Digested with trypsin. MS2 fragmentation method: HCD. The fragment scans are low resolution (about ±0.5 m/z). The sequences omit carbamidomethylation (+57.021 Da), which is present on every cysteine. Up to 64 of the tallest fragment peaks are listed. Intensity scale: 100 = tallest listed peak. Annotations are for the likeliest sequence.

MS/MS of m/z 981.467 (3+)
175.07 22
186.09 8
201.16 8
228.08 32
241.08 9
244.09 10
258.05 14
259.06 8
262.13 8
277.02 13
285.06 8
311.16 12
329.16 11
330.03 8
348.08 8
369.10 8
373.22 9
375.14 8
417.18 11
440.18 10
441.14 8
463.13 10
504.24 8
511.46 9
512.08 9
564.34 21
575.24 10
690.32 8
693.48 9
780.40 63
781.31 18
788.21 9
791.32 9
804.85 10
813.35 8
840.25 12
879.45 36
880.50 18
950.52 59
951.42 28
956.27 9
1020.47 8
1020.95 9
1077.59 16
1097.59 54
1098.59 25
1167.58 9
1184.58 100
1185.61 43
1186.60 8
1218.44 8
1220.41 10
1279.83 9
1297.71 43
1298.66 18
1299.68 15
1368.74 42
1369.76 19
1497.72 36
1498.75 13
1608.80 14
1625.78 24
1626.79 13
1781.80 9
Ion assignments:
mz,ion
1184.58,y10
780.40,y6
950.52,y8
1097.59,y9
1185.61,y10 iso1
1297.71,y11
1368.74,y12
1497.72,y13
879.45,y7
228.08,b3
951.42,y8 iso1
1098.59,y9 iso1
1625.78,y14
175.07,y1
564.34,y4
1369.76,y12 iso1
1298.66,y11 iso1
880.50,y7 iso1
781.31,y6 iso1
1077.59,y19^2
1608.80,y14-NH3
1626.79,y14 iso1
1498.75,y13 iso1
417.18,y3
1220.41,y22^2
575.24,b6
788.21,b15^2
1781.80,y16
1020.95,y18^2
956.27,y17^2
693.48,y5
1167.58,y10-NH3
690.32,b7
504.24,b5
1218.44,b12
813.35,y14^2
375.14,b4
Suggested sequence: GGLM(+15.99)EADVNEEGVQEALSFAVSEFNKR (0.99)
PTMs: oxidation on M4
Calculated mass: 2941.3764 Da
Matched intensity: 77%
Bond coverage: 23 of 26